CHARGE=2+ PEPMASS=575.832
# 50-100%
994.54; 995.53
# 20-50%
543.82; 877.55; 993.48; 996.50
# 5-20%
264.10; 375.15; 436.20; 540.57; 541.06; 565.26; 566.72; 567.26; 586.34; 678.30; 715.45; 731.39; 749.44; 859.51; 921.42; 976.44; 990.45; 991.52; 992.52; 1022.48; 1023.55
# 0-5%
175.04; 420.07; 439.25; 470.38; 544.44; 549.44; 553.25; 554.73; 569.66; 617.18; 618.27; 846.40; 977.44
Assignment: (tmtpro)-MELAQVR
Assignment confidence: 0.99
PTMs: a TMTpro tag on the N-terminus
Formula: C43[13C]7H88N12[15N]2O14S
Calculated mass: 1149.6501 Da
Bonds covered: 6 of 6
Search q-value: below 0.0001
From protein: Putative lyase (KY5_8116, A0A291QNL3)
Organism: Streptomyces formicae
Precursor neutral mass: 1149.649 Da
Order not shown by the fragments: none
Assigned peaks: y1+ at 175.04; b1+ at 436.20; b2+ at 565.26; precursor-H2O++ at 566.72; y5+ at 586.34; b3+ at 678.30; y6+ at 715.45; b4-H2O+ at 731.39; b4+ at 749.44; b5-H2O+ at 859.51; b5+ at 877.55; b6+ at 976.44; b6+ isotope at 977.44

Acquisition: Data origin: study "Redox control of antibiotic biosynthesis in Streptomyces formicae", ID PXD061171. The specimen is from Streptomyces formicae. Recorded for this sample: material: whole-cell biomass; medium: SFM agar; time: 5 days growth. For digestion, trypsin was used. Instrument: Orbitrap Eclipse (fragmentation by CID). MS2 resolution: low (0.5 m/z tolerance).